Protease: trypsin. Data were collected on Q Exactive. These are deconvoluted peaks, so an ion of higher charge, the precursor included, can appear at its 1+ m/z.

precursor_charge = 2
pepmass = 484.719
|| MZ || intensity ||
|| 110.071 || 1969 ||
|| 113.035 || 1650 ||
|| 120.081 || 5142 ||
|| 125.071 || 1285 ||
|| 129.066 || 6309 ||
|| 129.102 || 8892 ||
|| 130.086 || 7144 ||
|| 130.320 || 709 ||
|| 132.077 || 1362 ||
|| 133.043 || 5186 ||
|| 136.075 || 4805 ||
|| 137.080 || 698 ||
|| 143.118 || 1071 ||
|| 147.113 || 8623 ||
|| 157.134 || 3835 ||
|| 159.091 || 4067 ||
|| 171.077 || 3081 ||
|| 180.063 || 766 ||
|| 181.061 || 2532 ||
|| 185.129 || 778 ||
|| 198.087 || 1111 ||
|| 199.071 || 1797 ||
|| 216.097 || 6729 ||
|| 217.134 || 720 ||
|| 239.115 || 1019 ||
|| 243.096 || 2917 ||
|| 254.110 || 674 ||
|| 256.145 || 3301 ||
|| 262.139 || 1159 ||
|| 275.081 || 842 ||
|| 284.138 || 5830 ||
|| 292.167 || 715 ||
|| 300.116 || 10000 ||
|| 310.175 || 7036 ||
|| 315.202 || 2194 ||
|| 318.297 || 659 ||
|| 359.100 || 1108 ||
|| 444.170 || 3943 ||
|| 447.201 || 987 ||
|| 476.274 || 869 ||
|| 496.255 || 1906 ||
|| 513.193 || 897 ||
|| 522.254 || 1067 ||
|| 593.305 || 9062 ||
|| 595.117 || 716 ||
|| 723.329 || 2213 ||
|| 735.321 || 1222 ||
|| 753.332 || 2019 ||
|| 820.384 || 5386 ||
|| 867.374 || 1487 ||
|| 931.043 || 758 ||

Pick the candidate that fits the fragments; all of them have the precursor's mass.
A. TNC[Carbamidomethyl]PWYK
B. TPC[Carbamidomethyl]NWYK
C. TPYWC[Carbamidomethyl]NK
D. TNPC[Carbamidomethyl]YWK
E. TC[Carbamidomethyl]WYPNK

TNC[Carbamidomethyl]PWYK, listed as A.

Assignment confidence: 99%
What each peak is: 129.10 y1-H2O, 130.09 y1-NH3, 133.04 Imm-C(cam), 136.08 Imm-Y, 137.08 Imm-Y isotope, 147.11 y1, 159.09 Imm-W, 198.09 b2-H2O, 199.07 b2-NH3, 216.10 b2, 292.17 y2-H2O, 310.18 y2, 359.10 b3-NH3, 444.17 internal-C[Carbamidomethyl]PW, 447.20 internal-PWY, 496.26 y3, 593.31 y4, 753.33 y5, 867.37 y6